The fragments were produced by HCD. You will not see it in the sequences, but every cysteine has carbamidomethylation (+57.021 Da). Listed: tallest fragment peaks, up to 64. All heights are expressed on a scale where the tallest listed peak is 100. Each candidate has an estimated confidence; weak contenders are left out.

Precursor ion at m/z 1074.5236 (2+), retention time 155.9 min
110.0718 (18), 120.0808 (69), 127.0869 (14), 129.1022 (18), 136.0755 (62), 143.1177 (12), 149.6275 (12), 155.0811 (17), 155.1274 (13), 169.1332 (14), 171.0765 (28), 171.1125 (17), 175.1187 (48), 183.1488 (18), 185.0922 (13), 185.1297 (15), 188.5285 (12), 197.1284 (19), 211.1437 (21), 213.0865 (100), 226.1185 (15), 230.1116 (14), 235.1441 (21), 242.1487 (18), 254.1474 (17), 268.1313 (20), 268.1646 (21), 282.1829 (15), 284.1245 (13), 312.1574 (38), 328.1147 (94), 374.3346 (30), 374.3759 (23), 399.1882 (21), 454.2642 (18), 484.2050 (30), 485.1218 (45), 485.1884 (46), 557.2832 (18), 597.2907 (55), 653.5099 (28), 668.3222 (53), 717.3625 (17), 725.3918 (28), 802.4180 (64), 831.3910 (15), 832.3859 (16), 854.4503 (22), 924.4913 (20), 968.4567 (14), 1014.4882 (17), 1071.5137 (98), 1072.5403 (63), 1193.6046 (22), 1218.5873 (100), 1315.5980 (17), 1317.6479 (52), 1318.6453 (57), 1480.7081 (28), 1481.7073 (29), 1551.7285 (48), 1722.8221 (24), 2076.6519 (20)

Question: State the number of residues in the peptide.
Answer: Peptide length = 21 residues.

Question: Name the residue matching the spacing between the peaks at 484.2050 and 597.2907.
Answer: Gap of 113.0857 observed, consistent with residue mass 113.0841 for leucine or isoleucine (L/I).

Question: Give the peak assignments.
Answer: 120.0808 -> immonium F, 127.0869 -> int GP-CO, 136.0755 -> immonium Y, 143.1177 -> int GL-CO, 155.0811 -> int GP, 171.1125 -> int GL, 175.1187 -> y1, 185.0922 -> a2, 185.1297 -> int LA, 213.0865 -> b2, 242.1487 -> int GLA, 284.1245 -> int PDA, 312.1574 -> int PDV, 328.1147 -> b3, 484.2050 -> b5, 597.2907 -> b6, 668.3222 -> b7, 802.4180 -> y8, 831.3910 -> b8, 1014.4882 -> y10, 1071.5137 -> y11, 1218.5873 -> y12, 1317.6479 -> y13, 1318.6453 -> y13 13C, 1480.7081 -> y14, 1481.7073 -> y14 13C, 1551.7285 -> y15

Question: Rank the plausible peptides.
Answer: DPDVGLAYVFGPDANSGQVAR [99%]

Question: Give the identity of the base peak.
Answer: At m/z 213.0865: b2, corresponding to the first 2 residues (DP), charge 1+.

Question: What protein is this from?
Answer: Collagen alpha-1(XVIII) chain (COL18A1, P39060), residues 476 to 496.

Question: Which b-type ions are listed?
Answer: b2, b3, b5, b6, b7 and b8.

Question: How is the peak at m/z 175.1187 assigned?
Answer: m/z 175.1187 is due to y1, that is, the last residue (R), charge 1+.